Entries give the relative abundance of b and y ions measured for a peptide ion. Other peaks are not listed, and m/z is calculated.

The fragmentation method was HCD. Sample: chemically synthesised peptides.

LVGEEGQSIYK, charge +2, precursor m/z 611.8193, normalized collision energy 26
147.113 (rel. 3) = y1
213.160 (rel. 33) = b2
270.181 (rel. 4) = b3
310.176 (rel. 6) = y2
399.224 (rel. 3) = b4
423.260 (rel. 1) = y3
505.743 (rel. 2) = y9^2
510.292 (rel. 4) = y4
528.266 (rel. 1) = b5
555.277 (rel. 9) = y10^2
695.372 (rel. 12) = y6
824.415 (rel. 15) = y7
953.457 (rel. 5) = y8
1010.479 (rel. 100) = y9
1109.547 (rel. 6) = y10

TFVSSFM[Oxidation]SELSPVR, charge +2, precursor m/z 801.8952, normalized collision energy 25
175.119 (rel. 7) = y1
249.123 (rel. 100) = b2
274.187 (rel. 1) = y2
348.192 (rel. 28) = b3
371.240 (rel. 37) = y3
435.224 (rel. 9) = b4
458.272 (rel. 38) = y4
467.737 (rel. 1) = y8^2
522.256 (rel. 2) = b5
541.271 (rel. 4) = y9^2
571.356 (rel. 15) = y5
584.787 (rel. 3) = y10^2
628.303 (rel. 9) = y11^2
669.324 (rel. 5) = b6
677.837 (rel. 35) = y12^2
700.399 (rel. 7) = y6
751.371 (rel. 3) = y13^2
787.431 (rel. 25) = y7
816.360 (rel. 3) = b7
934.466 (rel. 23) = y8
1032.434 (rel. 2) = b9
1081.535 (rel. 22) = y9
1145.518 (rel. 4) = b10
1168.567 (rel. 28) = y10
1232.550 (rel. 3) = b11
1255.599 (rel. 72) = y11
1354.667 (rel. 22) = y12

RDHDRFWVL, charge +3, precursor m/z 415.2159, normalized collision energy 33
132.102 (rel. 55) = y1
205.101 (rel. 8) = b3^2
231.170 (rel. 8) = y2
262.614 (rel. 2) = b4^2
272.135 (rel. 33) = b2
340.665 (rel. 88) = b5^2
409.194 (rel. 6) = b3
414.199 (rel. 63) = b6^2
507.239 (rel. 100) = b7^2
524.221 (rel. 31) = b4
556.773 (rel. 10) = b8^2
827.391 (rel. 2) = b6
1013.470 (rel. 2) = b7